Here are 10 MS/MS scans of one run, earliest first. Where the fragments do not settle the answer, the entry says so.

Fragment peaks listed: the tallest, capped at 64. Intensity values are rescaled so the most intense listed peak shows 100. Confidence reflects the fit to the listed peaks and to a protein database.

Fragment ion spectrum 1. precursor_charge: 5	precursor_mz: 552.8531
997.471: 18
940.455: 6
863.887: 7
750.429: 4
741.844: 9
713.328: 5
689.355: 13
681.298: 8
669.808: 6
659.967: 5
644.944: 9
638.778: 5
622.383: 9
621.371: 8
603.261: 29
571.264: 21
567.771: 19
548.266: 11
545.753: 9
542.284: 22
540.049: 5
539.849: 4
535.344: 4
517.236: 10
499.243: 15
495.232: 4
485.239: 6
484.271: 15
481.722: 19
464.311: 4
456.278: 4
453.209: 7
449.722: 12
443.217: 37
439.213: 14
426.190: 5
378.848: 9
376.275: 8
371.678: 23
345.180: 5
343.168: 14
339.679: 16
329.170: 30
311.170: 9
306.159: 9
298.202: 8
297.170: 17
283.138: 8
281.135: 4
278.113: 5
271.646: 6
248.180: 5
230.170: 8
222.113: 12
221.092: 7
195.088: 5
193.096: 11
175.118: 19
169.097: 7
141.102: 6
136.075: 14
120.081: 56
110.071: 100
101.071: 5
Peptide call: (tmt)-GM(ox)GGHGYGAGDAGSGFHGGGHFVHMR as its M+2 isotope [very high]
Interpreted peaks:
997.471: 18 y9
940.455: 6 y8
863.887: 7 unknown
750.429: 4 unknown
741.844: 9 y14(2+)
713.328: 5 y13(2+)
689.355: 13 y5
681.298: 8 unknown
669.808: 6 y12(2+)
659.967: 5 unknown
644.944: 9 b20(3+)
638.778: 5 b12(2+)
622.383: 9 unknown
621.371: 8 unknown
603.261: 29 b11(2+)
571.264: 21 unknown
567.771: 19 y10(2+)
548.266: 11 b4
545.753: 9 b10(2+)
542.284: 22 y4
540.049: 5 unknown
539.849: 4 unknown
535.344: 4 unknown
517.236: 10 b9(2+)
499.243: 15 y9(2+)
495.232: 4 unknown
485.239: 6 unknown
484.271: 15 b4-CH4SO
481.722: 19 b8(2+)
464.311: 4 unknown
456.278: 4 unknown
453.209: 7 b7(2+)
449.722: 12 unknown
443.217: 37 y3
439.213: 14 unknown
426.190: 5 y3-NH3
378.848: 9 y10(3+)
376.275: 8 unknown
371.678: 23 b6(2+)
345.180: 5 y5(2+)
343.168: 14 b5(2+)
339.679: 16 unknown
329.170: 30 unknown
311.170: 9 unknown
306.159: 9 y2
298.202: 8 unknown
297.170: 17 unknown
283.138: 8 unknown
281.135: 4 unknown
278.113: 5 int GYG
271.646: 6 y4(2+)
248.180: 5 unknown
230.170: 8 cleaved tag
222.113: 12 y3(2+)
221.092: 7 int GY
195.088: 5 int GH
193.096: 11 int GY-CO
175.118: 19 y1
169.097: 7 unknown
141.102: 6 unknown
136.075: 14 imm(Y)
120.081: 56 imm(F)
110.071: 100 imm(H)
101.071: 5 unknown

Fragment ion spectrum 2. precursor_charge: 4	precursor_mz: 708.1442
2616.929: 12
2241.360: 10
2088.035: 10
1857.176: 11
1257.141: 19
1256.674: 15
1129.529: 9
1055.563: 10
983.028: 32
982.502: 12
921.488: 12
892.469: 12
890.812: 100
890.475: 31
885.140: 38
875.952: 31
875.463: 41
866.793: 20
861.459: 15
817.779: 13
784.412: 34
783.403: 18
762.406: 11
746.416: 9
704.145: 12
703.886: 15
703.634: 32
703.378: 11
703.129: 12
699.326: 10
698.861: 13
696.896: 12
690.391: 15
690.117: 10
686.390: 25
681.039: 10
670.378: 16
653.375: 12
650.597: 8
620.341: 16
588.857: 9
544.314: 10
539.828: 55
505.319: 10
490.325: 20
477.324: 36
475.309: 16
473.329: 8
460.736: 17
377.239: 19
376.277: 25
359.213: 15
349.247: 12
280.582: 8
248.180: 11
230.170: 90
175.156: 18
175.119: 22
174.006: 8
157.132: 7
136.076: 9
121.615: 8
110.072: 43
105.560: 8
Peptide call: (tmt)-FLAEEK(tmt)ESNQDEK(tmt)DTK(tmt) as its M+2 isotope [high]
Interpreted peaks:
2616.929: 12 unknown
2241.360: 10 unknown
2088.035: 10 unknown
1857.176: 11 unknown
1257.141: 19 unknown
1256.674: 15 unknown
1129.529: 9 unknown
1055.563: 10 unknown
983.028: 32 unknown
982.502: 12 unknown
921.488: 12 unknown
892.469: 12 unknown
890.812: 100 unknown
890.475: 31 unknown
885.140: 38 unknown
875.952: 31 unknown
875.463: 41 b11(2+)
866.793: 20 unknown
861.459: 15 unknown
817.779: 13 y15(3+)
784.412: 34 b14(3+)
783.403: 18 unknown
762.406: 11 unknown
746.416: 9 unknown
704.145: 12 unknown
703.886: 15 precursor-NH3(4+) M+2
703.634: 32 precursor-NH3(4+) M+1
703.378: 11 precursor-NH3(4+)
703.129: 12 unknown
699.326: 10 unknown
698.861: 13 unknown
696.896: 12 b8(2+)
690.391: 15 unknown
690.117: 10 unknown
686.390: 25 unknown
681.039: 10 unknown
670.378: 16 y11(3+)
653.375: 12 b7(2+)
650.597: 8 unknown
620.341: 16 unknown
588.857: 9 b6(2+)
544.314: 10 unknown
539.828: 55 y5(2+)
505.319: 10 unknown
490.325: 20 b2
477.324: 36 y2
475.309: 16 y4(2+)
473.329: 8 unknown
460.736: 17 unknown
377.239: 19 b1
376.277: 25 y1
359.213: 15 unknown
349.247: 12 a1
280.582: 8 unknown
248.180: 11 unknown
230.170: 90 cleaved tag
175.156: 18 unknown
175.119: 22 unknown
174.006: 8 unknown
157.132: 7 unknown
136.076: 9 unknown
121.615: 8 unknown
110.072: 43 unknown
105.560: 8 unknown

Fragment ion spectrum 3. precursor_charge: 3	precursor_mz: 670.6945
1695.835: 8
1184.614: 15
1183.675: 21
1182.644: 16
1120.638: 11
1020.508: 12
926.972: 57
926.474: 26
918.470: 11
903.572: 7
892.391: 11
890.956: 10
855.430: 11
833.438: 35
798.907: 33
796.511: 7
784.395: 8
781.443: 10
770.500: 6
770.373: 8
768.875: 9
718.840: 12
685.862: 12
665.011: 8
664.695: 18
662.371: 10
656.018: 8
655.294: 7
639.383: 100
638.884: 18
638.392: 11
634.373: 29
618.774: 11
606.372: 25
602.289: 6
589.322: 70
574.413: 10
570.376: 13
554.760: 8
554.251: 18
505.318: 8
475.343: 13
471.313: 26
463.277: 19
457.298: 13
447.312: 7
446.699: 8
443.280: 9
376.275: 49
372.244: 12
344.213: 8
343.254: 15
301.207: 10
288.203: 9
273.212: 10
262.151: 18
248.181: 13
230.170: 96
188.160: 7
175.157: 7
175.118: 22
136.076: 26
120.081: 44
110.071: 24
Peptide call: (tmt)-AAAFQDHDETVVVK(tmt) plus a sodium ion in place of a proton (+21.982 Da), site not determined [high]
Interpreted peaks:
1695.835: 8 unknown
1184.614: 15 unknown
1183.675: 21 unknown
1182.644: 16 unknown
1120.638: 11 unknown
1020.508: 12 unknown
926.972: 57 unknown
926.474: 26 unknown
918.470: 11 unknown
903.572: 7 y6
892.391: 11 unknown
890.956: 10 unknown
855.430: 11 y13(2+)
833.438: 35 b6
798.907: 33 unknown
796.511: 7 unknown
784.395: 8 y11(2+)
781.443: 10 unknown
770.500: 6 unknown
770.373: 8 unknown
768.875: 9 unknown
718.840: 12 b11(2+)
685.862: 12 unknown
665.011: 8 precursor-NH3(3+)
664.695: 18 precursor-H2O(3+)
662.371: 10 unknown
656.018: 8 unknown
655.294: 7 unknown
639.383: 100 unknown
638.884: 18 unknown
638.392: 11 unknown
634.373: 29 unknown
618.774: 11 b9(2+)
606.372: 25 unknown
602.289: 6 unknown
589.322: 70 y8(2+)
574.413: 10 y3
570.376: 13 unknown
554.760: 8 unknown
554.251: 18 b8(2+)
505.318: 8 unknown
475.343: 13 y2
471.313: 26 unknown
463.277: 19 unknown
457.298: 13 unknown
447.312: 7 unknown
446.699: 8 unknown
443.280: 9 b3
376.275: 49 y1
372.244: 12 b2
344.213: 8 unknown
343.254: 15 unknown
301.207: 10 b1
288.203: 9 unknown
273.212: 10 a1
262.151: 18 unknown
248.181: 13 unknown
230.170: 96 cleaved tag
188.160: 7 unknown
175.157: 7 unknown
175.118: 22 unknown
136.076: 26 unknown
120.081: 44 imm(F)
110.071: 24 imm(H)

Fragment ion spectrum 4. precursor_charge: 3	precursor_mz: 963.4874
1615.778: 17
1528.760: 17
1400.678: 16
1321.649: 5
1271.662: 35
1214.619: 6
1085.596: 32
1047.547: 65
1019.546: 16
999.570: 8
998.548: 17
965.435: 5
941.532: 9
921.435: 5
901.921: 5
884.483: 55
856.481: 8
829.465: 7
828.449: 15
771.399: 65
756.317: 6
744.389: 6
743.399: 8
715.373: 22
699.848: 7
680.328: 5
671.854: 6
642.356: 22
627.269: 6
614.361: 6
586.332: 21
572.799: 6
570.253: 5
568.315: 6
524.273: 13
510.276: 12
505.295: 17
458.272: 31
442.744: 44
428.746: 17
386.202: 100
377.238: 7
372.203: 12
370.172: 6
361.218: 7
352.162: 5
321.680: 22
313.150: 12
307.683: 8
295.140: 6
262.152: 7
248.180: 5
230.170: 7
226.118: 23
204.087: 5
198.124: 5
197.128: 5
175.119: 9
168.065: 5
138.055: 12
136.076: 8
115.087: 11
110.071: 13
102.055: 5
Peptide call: (tmt)-FQHEIYPQSGAEGESGLLEQPVSR as its M+1 isotope [very high]
Interpreted peaks:
1615.778: 17 y16
1528.760: 17 y15
1400.678: 16 y13
1321.649: 5 unknown
1271.662: 35 y12
1214.619: 6 y11
1085.596: 32 y10
1047.547: 65 b6
1019.546: 16 a6
999.570: 8 unknown
998.548: 17 y9
965.435: 5 b16-NH3(2+)
941.532: 9 y8
921.435: 5 unknown
901.921: 5 b14(2+)
884.483: 55 b5
856.481: 8 a5
829.465: 7 unknown
828.449: 15 y7
771.399: 65 b4
756.317: 6 unknown
744.389: 6 b11(2+)
743.399: 8 a4
715.373: 22 y6
699.848: 7 b10-H2O(2+)
680.328: 5 unknown
671.854: 6 unknown
642.356: 22 b3
627.269: 6 unknown
614.361: 6 a3
586.332: 21 y5
572.799: 6 b7(2+)
570.253: 5 int PQSGAE
568.315: 6 y5-H2O
524.273: 13 b6(2+)
510.276: 12 unknown
505.295: 17 b2
458.272: 31 y4
442.744: 44 b5(2+)
428.746: 17 unknown
386.202: 100 b4(2+)
377.238: 7 b1
372.203: 12 unknown
370.172: 6 int PQSG
361.218: 7 y3
352.162: 5 unknown
321.680: 22 b3(2+)
313.150: 12 int PQS
307.683: 8 unknown
295.140: 6 int PQS-H2O
262.152: 7 y2
248.180: 5 unknown
230.170: 7 cleaved tag
226.118: 23 int PQ
204.087: 5 unknown
198.124: 5 int PQ-CO
197.128: 5 int PV
175.119: 9 y1
168.065: 5 unknown
138.055: 12 unknown
136.076: 8 imm(Y)
115.087: 11 unknown
110.071: 13 imm(H)
102.055: 5 imm(E)

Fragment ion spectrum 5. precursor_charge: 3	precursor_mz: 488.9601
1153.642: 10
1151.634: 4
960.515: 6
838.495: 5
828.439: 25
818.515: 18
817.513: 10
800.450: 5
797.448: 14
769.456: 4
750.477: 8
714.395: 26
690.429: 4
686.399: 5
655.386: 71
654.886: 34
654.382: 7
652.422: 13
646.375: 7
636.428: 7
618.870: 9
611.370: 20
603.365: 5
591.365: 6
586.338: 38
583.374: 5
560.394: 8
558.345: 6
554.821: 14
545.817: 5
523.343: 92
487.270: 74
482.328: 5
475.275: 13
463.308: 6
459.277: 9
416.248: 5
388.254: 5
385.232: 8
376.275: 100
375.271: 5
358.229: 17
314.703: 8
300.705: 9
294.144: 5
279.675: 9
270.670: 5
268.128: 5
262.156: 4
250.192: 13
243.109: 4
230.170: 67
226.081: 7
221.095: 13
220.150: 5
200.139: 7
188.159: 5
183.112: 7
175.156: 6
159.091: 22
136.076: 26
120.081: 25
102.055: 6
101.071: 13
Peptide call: (tmt)-QEVQNIFK(tmt) as its M+1 isotope [very high]
Interpreted peaks:
1153.642: 10 unknown
1151.634: 4 unknown
960.515: 6 unknown
838.495: 5 unknown
828.439: 25 b5
818.515: 18 unknown
817.513: 10 unknown
800.450: 5 a5
797.448: 14 unknown
769.456: 4 unknown
750.477: 8 y4
714.395: 26 b4
690.429: 4 unknown
686.399: 5 a4
655.386: 71 unknown
654.886: 34 unknown
654.382: 7 unknown
652.422: 13 unknown
646.375: 7 unknown
636.428: 7 y3
618.870: 9 unknown
611.370: 20 unknown
603.365: 5 unknown
591.365: 6 unknown
586.338: 38 b3
583.374: 5 unknown
560.394: 8 unknown
558.345: 6 a3
554.821: 14 unknown
545.817: 5 unknown
523.343: 92 y2
487.270: 74 b2
482.328: 5 unknown
475.275: 13 unknown
463.308: 6 unknown
459.277: 9 a2
416.248: 5 unknown
388.254: 5 unknown
385.232: 8 unknown
376.275: 100 y1
375.271: 5 unknown
358.229: 17 b1
314.703: 8 unknown
300.705: 9 unknown
294.144: 5 unknown
279.675: 9 unknown
270.670: 5 unknown
268.128: 5 unknown
262.156: 4 unknown
250.192: 13 unknown
243.109: 4 int QN
230.170: 67 cleaved tag
226.081: 7 unknown
221.095: 13 unknown
220.150: 5 unknown
200.139: 7 unknown
188.159: 5 unknown
183.112: 7 unknown
175.156: 6 unknown
159.091: 22 unknown
136.076: 26 unknown
120.081: 25 imm(F)
102.055: 6 imm(E)
101.071: 13 imm(Q)

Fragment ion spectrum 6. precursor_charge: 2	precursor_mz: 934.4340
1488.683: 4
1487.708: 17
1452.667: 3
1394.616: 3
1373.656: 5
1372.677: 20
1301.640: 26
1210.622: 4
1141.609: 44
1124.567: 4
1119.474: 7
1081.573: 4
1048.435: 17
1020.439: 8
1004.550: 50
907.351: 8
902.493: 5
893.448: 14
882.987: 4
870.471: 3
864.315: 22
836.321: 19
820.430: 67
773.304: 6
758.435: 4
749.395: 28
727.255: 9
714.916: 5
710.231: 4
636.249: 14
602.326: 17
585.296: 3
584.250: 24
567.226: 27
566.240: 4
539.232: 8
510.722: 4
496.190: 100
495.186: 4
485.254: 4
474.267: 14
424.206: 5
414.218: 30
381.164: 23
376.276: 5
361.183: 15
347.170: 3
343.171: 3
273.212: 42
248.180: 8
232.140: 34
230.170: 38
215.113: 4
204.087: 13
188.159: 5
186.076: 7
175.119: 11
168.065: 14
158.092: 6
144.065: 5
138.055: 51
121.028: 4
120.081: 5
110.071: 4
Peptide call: (tmt)-C(triox)DAC(cam)HAIAFQLEGR [high]
Interpreted peaks:
1488.683: 4 unknown
1487.708: 17 y13
1452.667: 3 unknown
1394.616: 3 unknown
1373.656: 5 unknown
1372.677: 20 y12
1301.640: 26 y11
1210.622: 4 unknown
1141.609: 44 y10
1124.567: 4 unknown
1119.474: 7 b8
1081.573: 4 unknown
1048.435: 17 b7
1020.439: 8 a7
1004.550: 50 y9
907.351: 8 unknown
902.493: 5 unknown
893.448: 14 unknown
882.987: 4 unknown
870.471: 3 unknown
864.315: 22 b5
836.321: 19 a5
820.430: 67 y7
773.304: 6 unknown
758.435: 4 unknown
749.395: 28 y6
727.255: 9 b4
714.916: 5 unknown
710.231: 4 unknown
636.249: 14 unknown
602.326: 17 y5
585.296: 3 y5-NH3
584.250: 24 unknown
567.226: 27 b3
566.240: 4 unknown
539.232: 8 a3
510.722: 4 unknown
496.190: 100 b2
495.186: 4 unknown
485.254: 4 unknown
474.267: 14 y4
424.206: 5 unknown
414.218: 30 unknown
381.164: 23 b1
376.276: 5 unknown
361.183: 15 y3
347.170: 3 int AFQ
343.171: 3 y3-H2O
273.212: 42 unknown
248.180: 8 unknown
232.140: 34 y2
230.170: 38 cleaved tag
215.113: 4 y2-NH3
204.087: 13 unknown
188.159: 5 unknown
186.076: 7 unknown
175.119: 11 y1
168.065: 14 unknown
158.092: 6 y1-NH3
144.065: 5 unknown
138.055: 51 unknown
121.028: 4 unknown
120.081: 5 imm(F)
110.071: 4 imm(H)

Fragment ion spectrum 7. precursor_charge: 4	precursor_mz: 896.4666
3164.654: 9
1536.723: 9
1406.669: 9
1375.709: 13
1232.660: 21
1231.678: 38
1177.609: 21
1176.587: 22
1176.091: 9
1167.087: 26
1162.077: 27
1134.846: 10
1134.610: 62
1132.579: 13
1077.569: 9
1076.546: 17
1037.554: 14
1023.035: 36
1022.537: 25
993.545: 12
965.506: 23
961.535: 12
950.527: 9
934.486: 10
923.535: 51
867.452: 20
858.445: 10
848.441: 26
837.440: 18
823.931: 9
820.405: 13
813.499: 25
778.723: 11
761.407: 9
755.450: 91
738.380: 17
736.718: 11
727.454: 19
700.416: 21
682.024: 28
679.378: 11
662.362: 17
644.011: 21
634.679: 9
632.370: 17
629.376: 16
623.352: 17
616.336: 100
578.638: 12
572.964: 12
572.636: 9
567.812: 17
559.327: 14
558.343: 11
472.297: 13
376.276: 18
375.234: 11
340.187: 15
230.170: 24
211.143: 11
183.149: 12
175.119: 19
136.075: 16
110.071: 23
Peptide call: (tmt)-GSALAALHC(cam)GRPPESPVNYGSPPSIVDTLFSR as its M+1 isotope [very high]
Interpreted peaks:
3164.654: 9 unknown
1536.723: 9 unknown
1406.669: 9 unknown
1375.709: 13 y13
1232.660: 21 unknown
1231.678: 38 y11
1177.609: 21 unknown
1176.587: 22 b21(2+) M+1
1176.091: 9 b21(2+)
1167.087: 26 b21-H2O(2+)
1162.077: 27 unknown
1134.846: 10 unknown
1134.610: 62 y10
1132.579: 13 b20(2+)
1077.569: 9 unknown
1076.546: 17 unknown
1037.554: 14 y9
1023.035: 36 b18(2+) M+1
1022.537: 25 b18(2+)
993.545: 12 unknown
965.506: 23 b17(2+)
961.535: 12 unknown
950.527: 9 y8
934.486: 10 unknown
923.535: 51 unknown
867.452: 20 b15(2+)
858.445: 10 b15-H2O(2+)
848.441: 26 unknown
837.440: 18 y7
823.931: 9 b14(2+)
820.405: 13 y7-NH3
813.499: 25 b7
778.723: 11 unknown
761.407: 9 unknown
755.450: 91 unknown
738.380: 17 y6
736.718: 11 unknown
727.454: 19 unknown
700.416: 21 b6
682.024: 28 b18(3+)
679.378: 11 unknown
662.362: 17 b11(2+)
644.011: 21 b17(3+)
634.679: 9 unknown
632.370: 17 unknown
629.376: 16 b5
623.352: 17 y5
616.336: 100 y11(2+)
578.638: 12 b15(3+)
572.964: 12 unknown
572.636: 9 unknown
567.812: 17 y10(2+)
559.327: 14 unknown
558.343: 11 b4
472.297: 13 unknown
376.276: 18 unknown
375.234: 11 unknown
340.187: 15 unknown
230.170: 24 cleaved tag
211.143: 11 unknown
183.149: 12 unknown
175.119: 19 y1
136.075: 16 imm(Y)
110.071: 23 imm(H)

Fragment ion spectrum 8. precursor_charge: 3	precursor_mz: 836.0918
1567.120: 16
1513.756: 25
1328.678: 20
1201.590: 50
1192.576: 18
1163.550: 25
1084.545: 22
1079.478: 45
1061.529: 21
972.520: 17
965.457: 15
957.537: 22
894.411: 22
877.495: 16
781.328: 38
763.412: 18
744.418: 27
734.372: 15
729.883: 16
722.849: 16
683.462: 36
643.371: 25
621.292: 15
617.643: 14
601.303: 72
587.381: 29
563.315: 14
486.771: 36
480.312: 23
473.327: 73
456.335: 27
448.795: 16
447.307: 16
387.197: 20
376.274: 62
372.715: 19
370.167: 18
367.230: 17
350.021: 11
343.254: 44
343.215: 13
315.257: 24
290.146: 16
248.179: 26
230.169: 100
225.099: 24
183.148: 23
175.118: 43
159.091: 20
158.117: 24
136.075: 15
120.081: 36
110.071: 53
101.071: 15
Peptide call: (tmt)-HLYTLDGGDIINALC(cam)FSPN(deam)R [very high]
Interpreted peaks:
1567.120: 16 unknown
1513.756: 25 unknown
1328.678: 20 unknown
1201.590: 50 b9
1192.576: 18 y10
1163.550: 25 unknown
1084.545: 22 unknown
1079.478: 45 y9
1061.529: 21 y19-H2O(2+)
972.520: 17 b6
965.457: 15 y8
957.537: 22 unknown
894.411: 22 y7
877.495: 16 unknown
781.328: 38 y6
763.412: 18 unknown
744.418: 27 b4
734.372: 15 unknown
729.883: 16 unknown
722.849: 16 unknown
683.462: 36 unknown
643.371: 25 b3
621.292: 15 y5
617.643: 14 unknown
601.303: 72 b9(2+)
587.381: 29 unknown
563.315: 14 unknown
486.771: 36 b6(2+)
480.312: 23 b2
473.327: 73 unknown
456.335: 27 unknown
448.795: 16 unknown
447.307: 16 unknown
387.197: 20 y3
376.274: 62 unknown
372.715: 19 b4(2+)
370.167: 18 y3-NH3
367.230: 17 b1
350.021: 11 unknown
343.254: 44 unknown
343.215: 13 unknown
315.257: 24 unknown
290.146: 16 y2
248.179: 26 unknown
230.169: 100 cleaved tag
225.099: 24 unknown
183.148: 23 unknown
175.118: 43 y1
159.091: 20 unknown
158.117: 24 unknown
136.075: 15 imm(Y)
120.081: 36 imm(F)
110.071: 53 imm(H)
101.071: 15 unknown

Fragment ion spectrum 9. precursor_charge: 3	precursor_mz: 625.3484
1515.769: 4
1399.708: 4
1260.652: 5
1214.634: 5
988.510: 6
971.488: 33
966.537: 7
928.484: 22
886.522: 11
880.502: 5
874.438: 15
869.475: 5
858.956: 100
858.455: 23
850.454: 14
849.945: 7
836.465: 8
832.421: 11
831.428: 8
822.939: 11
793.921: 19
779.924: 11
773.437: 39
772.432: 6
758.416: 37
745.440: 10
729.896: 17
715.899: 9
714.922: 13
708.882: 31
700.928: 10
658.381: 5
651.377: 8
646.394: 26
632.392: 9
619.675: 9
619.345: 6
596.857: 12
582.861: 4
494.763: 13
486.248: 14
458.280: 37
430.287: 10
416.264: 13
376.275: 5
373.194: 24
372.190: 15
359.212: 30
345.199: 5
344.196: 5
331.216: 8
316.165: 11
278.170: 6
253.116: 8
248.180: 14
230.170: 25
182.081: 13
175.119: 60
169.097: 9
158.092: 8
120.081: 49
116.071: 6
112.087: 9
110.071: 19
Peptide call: no confident match

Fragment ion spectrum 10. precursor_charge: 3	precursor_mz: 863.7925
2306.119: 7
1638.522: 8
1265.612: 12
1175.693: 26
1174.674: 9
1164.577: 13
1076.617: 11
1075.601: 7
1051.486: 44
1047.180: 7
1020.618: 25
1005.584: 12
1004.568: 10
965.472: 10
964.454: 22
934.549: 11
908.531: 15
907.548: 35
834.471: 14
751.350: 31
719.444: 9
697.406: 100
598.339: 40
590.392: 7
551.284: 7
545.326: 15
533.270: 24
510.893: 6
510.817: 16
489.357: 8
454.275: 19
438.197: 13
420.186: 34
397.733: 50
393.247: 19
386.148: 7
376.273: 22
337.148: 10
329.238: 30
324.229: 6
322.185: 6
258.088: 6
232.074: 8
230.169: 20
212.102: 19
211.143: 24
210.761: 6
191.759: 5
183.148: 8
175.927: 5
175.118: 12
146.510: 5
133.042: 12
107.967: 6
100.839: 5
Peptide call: (tmt)-VPGDVPLLC(cam)AATLSVNPC(cam)TAFR as its M+2 isotope [very high]
Interpreted peaks:
2306.119: 7 unknown
1638.522: 8 unknown
1265.612: 12 y11
1175.693: 26 unknown
1174.674: 9 unknown
1164.577: 13 y10
1076.617: 11 unknown
1075.601: 7 unknown
1051.486: 44 y9
1047.180: 7 unknown
1020.618: 25 b8
1005.584: 12 unknown
1004.568: 10 unknown
965.472: 10 unknown
964.454: 22 y8
934.549: 11 unknown
908.531: 15 unknown
907.548: 35 b7
834.471: 14 unknown
751.350: 31 y6
719.444: 9 unknown
697.406: 100 b5
598.339: 40 b4
590.392: 7 unknown
551.284: 7 unknown
545.326: 15 unknown
533.270: 24 unknown
510.893: 6 unknown
510.817: 16 unknown
489.357: 8 unknown
454.275: 19 unknown
438.197: 13 unknown
420.186: 34 unknown
397.733: 50 unknown
393.247: 19 unknown
386.148: 7 unknown
376.273: 22 unknown
337.148: 10 unknown
329.238: 30 b1
324.229: 6 int PLL
322.185: 6 y2
258.088: 6 int PC(cam)
232.074: 8 int C(cam)A
230.169: 20 cleaved tag
212.102: 19 int NP
211.143: 24 int PL
210.761: 6 unknown
191.759: 5 unknown
183.148: 8 int PL-CO
175.927: 5 unknown
175.118: 12 y1
146.510: 5 unknown
133.042: 12 imm(C(cam))
107.967: 6 unknown
100.839: 5 unknown

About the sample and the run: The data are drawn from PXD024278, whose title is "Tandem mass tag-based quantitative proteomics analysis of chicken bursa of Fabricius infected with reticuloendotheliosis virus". Organism: Gallus gallus. The study examines how reticuloendotheliosis virus infection changes the proteome of the chicken bursa of Fabricius over time. Uninfected control chickens were compared with chickens 7, 14, 21 and 28 days after intraperitoneal infection, three chickens per group, using TMT labelling with all groups pooled in each multiplexed set. Experimental condition: strain: specific-pathogen-free chicken; material: bursa of Fabricius; fraction: 5. Proteolysis was carried out with trypsin. How were the spectra acquired? On Q Exactive Plus, using HCD.